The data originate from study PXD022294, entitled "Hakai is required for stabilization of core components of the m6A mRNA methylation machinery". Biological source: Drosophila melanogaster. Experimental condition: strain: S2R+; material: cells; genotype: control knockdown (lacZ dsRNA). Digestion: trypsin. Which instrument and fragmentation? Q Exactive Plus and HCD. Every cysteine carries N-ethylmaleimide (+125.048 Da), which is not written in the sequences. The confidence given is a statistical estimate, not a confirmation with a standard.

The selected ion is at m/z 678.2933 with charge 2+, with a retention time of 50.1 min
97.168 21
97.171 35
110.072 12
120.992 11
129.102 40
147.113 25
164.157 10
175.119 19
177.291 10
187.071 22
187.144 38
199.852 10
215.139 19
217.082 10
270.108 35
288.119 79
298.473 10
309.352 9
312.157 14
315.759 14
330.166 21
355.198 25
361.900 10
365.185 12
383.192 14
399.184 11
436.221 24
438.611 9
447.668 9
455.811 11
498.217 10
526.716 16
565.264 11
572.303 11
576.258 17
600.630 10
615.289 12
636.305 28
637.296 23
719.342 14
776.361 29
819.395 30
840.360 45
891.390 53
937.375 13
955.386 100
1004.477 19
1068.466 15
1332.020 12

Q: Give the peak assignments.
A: 129.102 is y(1)-H2O, 147.113 is y(1), 187.071 is b(2), 187.144 is int TL-CO, 215.139 is int TL, 217.082 is int DT, 270.108 is b(3)-H2O, 288.119 is b(3), 312.157 is int DTL-H2O, 330.166 is int DTL, 365.185 is y(3), 383.192 is b(4)-H2O, 436.221 is y(4), 498.217 is b(5)-H2O, 565.264 is y(5), 572.303 is y(6)-CH4SO, 576.258 is y(11)-H2O^2+, 636.305 is y(6), 719.342 is y(7)-CH4SO, 776.361 is y(8)-CH4SO, 840.360 is y(8), 891.390 is y(9)-CH4SO, 937.375 is y(9)-H2O, 955.386 is y(9), 1004.477 is y(10)-CH4SO, 1068.466 is y(10)

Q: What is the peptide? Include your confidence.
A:
  ADTLDGM[Oxidation]AEAM[Oxidation]AK	99%

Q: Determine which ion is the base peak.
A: That peak, m/z 955.386, is y(9): the last 9 residues (DGMAEAMAK), charge 1+.

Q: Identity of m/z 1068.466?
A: At m/z 1068.466: y(10), corresponding to the last 10 residues (LDGMAEAMAK), charge 1+.

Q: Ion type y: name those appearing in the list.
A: y1, y3, y4, y5, y6, y8, y9 and y10.